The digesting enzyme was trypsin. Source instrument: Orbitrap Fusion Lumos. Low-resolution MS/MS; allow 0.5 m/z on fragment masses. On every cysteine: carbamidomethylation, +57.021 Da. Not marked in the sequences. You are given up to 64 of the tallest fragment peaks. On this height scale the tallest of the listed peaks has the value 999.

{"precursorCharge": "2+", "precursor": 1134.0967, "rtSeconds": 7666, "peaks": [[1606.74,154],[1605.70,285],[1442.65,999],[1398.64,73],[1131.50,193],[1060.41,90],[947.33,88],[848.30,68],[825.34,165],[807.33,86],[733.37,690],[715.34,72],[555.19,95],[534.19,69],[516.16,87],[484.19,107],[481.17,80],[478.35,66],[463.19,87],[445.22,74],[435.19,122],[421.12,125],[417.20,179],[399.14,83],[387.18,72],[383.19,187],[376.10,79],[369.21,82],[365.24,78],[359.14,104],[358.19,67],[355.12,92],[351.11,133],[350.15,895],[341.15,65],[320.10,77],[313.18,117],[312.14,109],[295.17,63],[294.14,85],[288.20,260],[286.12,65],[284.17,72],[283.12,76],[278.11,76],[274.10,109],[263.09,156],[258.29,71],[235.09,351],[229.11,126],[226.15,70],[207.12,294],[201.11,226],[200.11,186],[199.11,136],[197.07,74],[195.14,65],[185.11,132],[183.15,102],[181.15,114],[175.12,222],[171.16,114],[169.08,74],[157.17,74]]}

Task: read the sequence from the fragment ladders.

Given a precursor m/z of 1134.0967 and a charge of 2+, the neutral mass equals 2266.179 Da.

Starting from water plus a proton (19.018), the y series reads from the C-terminus:
y1 175.12: +156.10 = R
y2 288.20: +113.08 = L/I
y3 417.20: +129.00 = E
y 733.37: +316.17 = a gap that fits C(+57.02) + R (order open)
y 848.30: +114.93 = D
y 947.33: +99.03 = V
y 1060.41: +113.08 = L/I
y 1131.50: +71.09 = A
y 1442.65: +311.15 = a gap (residues unknown)
y 1605.70: +163.05 = Y
Gap from the last y ion to MH+: 661.49 = a gap (residues unknown)

b ions: N-terminus first, starting mass one proton (1.007):
b2 235.09: +234.08 = a gap that fits A + Y, or F + S, or H + P, or M(+15.99) + S (order open)
b3 350.15: +115.06 = D
b4 463.19: +113.04 = L/I
b5 534.19: +71.00 = A
b7 825.34: +291.15 = a gap that fits C(+57.02) + M, or K/Q + Y (order open)

From b 534.19, y 1605.70 and the neutral mass: 128.30 = K/Q

From these steps alone: {234.08}DLA(K/Q)Y{311.15}ALVD{316.17}ELR. Any L could be I.

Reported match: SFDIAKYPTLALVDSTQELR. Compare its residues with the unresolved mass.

SF weighs 234.100, for the gap of 234.08.
PTL weighs 311.185, for the gap of 311.15.
STQ weighs 316.138, for the gap of 316.17.
The peptide's calculated mass is 2266.185 Da.

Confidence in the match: 99%
Fragment ions: 1442.65 y13; 350.15 b3; 733.37 y6; 235.09 b2; 207.12 a2; 1605.70 y14; 288.20 y2; 175.12 y1; 1131.50 y10; 417.20 y3; 825.34 b7; 1606.74 y14 M+1; 351.11 b3 M+1; 435.19 a4; 1060.41 y9; 947.33 y8; 463.19 b4; 516.16 b5-H2O; 807.33 b7-H2O; 399.14 y3-H2O; 157.17 y1-H2O; 445.22 b4-H2O; 715.34 y6-H2O; 534.19 b5; 848.30 y7